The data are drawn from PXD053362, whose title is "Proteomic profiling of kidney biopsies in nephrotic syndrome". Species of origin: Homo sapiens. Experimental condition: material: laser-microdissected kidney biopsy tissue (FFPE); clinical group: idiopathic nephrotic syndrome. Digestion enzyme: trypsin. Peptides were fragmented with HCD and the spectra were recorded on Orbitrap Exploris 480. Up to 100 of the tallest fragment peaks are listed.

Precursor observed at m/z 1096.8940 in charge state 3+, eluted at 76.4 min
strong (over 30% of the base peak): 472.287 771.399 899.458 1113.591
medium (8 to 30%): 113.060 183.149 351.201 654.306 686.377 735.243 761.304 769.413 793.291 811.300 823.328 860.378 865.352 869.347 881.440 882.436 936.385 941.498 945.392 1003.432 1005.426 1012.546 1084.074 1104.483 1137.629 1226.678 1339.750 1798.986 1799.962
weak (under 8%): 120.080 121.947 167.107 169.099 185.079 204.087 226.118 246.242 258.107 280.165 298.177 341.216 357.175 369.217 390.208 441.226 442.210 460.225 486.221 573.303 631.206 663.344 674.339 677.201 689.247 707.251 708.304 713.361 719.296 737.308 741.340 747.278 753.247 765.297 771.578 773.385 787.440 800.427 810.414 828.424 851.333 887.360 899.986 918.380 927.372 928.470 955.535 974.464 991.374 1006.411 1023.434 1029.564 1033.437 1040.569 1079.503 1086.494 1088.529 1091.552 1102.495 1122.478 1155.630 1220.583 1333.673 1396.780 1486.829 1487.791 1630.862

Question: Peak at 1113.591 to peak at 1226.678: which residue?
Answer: Subtraction gives 113.087, which matches the residue mass of leucine or isoleucine (L/I) (113.084).

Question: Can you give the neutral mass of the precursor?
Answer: The neutral mass is 3287.660 Da, from (m/z − 1.00728) × 3.

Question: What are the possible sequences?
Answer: LDQESYEASVPISAPAGSFLLTIQPSDPISR
Reliability: 99%
Alternative assignments: none found

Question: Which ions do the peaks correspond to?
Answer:
immonium F 120.08
AP internal 169.10
QP internal 226.12
QE internal 258.11
PIS-H2O internal 280.17
PIS internal 298.18
b3 357.18
y8-H2O 2+ 441.23
y4 472.29
b4 486.22
PAGSFL internal 573.30
y6 674.34
b6-NH3 719.30
y7 771.40
y14 2+ 787.44
b7 865.35
y8-H2O 881.44
y8-NH3 882.44
y8 899.46
y17 2+ 899.99
b8-H2O 918.38
b8 936.39
b9-H2O 1005.43
b9-NH3 1006.41
y9 1012.55
b9 1023.43
y21 2+ 1084.07
b10-H2O 1104.48
y10 1113.59
b10 1122.48
y11 1226.68
y12 1339.75
y13 1486.83
y15 1630.86
y17 1798.99

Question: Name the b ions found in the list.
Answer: b3, b4, b7, b8, b9 and b10.

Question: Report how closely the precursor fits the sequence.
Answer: By calculation the m/z is 1096.8927, which means an error of +1.2 ppm.

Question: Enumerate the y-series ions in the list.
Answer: y4, y6, y7, y8, y9, y10, y11, y12, y13, y14, y15, y17 and y21.